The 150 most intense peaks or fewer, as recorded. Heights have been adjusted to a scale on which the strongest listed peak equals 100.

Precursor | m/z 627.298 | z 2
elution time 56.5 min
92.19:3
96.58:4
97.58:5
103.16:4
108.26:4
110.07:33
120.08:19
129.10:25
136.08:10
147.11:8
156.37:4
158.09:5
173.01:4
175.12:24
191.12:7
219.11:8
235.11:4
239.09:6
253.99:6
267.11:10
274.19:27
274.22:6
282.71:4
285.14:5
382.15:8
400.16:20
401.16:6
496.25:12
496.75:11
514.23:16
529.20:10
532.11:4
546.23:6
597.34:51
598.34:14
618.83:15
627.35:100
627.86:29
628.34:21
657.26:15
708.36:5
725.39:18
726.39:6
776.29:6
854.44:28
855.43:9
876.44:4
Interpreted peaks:
597.34  y5
110.07  imm. H
854.44  y7
274.19  y2
175.12  y1
400.16  b3
120.08  imm. F
725.39  y6
657.26  b5
598.34  y5 isotope
496.25  y8++
496.75  y8++ isotope
529.20  b4
267.11  internal-HE
855.43  y7 isotope
382.15  b3-H2O
726.39  y6 isotope
708.36  y6-NH3
285.14  internal-FH
158.09  y1-NH3
235.11  a2
Putative peptide: DFHEQPPEVR
Match probability: 99%
Calculated mass: 1252.5836 Da
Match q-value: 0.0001
Precursor neutral mass: 1252.581 Da
Order not shown by the fragments: D1-F2, P6-E8

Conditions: Sample species: Arabidopsis thaliana. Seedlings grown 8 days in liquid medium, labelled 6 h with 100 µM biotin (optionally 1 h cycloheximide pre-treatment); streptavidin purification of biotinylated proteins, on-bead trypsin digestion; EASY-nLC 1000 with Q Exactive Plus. Recorded for this sample: material: seedlings; time: 8 days growth, 6 h biotin labelling; medium: liquid medium; extract: streptavidin-purified biotinylated proteins, on-bead trypsin digest. For digestion, trypsin was used. Run on Q Exactive Plus.